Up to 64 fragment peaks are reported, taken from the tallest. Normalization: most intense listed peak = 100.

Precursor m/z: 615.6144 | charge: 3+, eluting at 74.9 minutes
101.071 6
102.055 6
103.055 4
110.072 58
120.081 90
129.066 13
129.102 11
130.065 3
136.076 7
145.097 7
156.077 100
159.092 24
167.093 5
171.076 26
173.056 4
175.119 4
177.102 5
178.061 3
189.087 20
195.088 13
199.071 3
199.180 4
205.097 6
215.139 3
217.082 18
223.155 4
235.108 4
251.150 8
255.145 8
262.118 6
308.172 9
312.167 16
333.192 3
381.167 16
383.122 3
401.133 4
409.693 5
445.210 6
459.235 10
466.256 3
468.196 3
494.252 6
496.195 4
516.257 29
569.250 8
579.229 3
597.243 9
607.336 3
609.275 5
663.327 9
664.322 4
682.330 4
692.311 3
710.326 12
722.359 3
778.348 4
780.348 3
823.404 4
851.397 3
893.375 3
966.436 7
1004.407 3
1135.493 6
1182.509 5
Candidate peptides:
* TDWGHLLEDDFGFGVH (99%)
Theoretical neutral mass: 1843.8166 Da
Mass error: +2.6 ppm
Backbone bonds with an ion: 12 of 15
Cleavage: one end was not made by the enzyme
Order not fixed by the main ion series: T1-D2, W3-H5
Peak annotations:
156.08 y(1)
120.08 immonium F
110.07 immonium H
516.26 y(5)
159.09 immonium W
189.09 a(2)
217.08 b(2)
381.17 internal-WGH
312.17 y(3)
195.09 internal-GH
710.33 b(6)
459.24 y(4)
308.17 internal-GHL
597.24 b(5)
663.33 y(6)
255.15 y(2)
251.15 internal-HL
569.25 a(5)
494.25 internal-WGHL
262.12 internal-GFG
205.10 internal-FG
102.06 immonium E
1135.49 y(10)
1182.51 b(10)
177.10 internal-FG-CO
167.09 internal-GH-CO
778.35 y(7)
823.40 b(7)
223.16 internal-HL-CO
682.33 a(6)
496.20 internal-DWGH
199.07 b(2)-H2O
692.31 b(6)-H2O
893.38 y(8)
579.23 b(5)-H2O
1004.41 y(9)-H2O

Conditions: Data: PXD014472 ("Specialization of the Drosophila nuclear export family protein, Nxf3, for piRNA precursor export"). Origin (species): Drosophila melanogaster. Recorded for this sample: strain: w1118; material: ovary; genotype: wild type (control); time: 3-5 days old; treatment: Nxf3 immunoprecipitation; extract: anti-Nxf3 immunoprecipitate, on-bead trypsin digest. Enzyme: trypsin. Instrument: Q Exactive HF (fragmentation by HCD).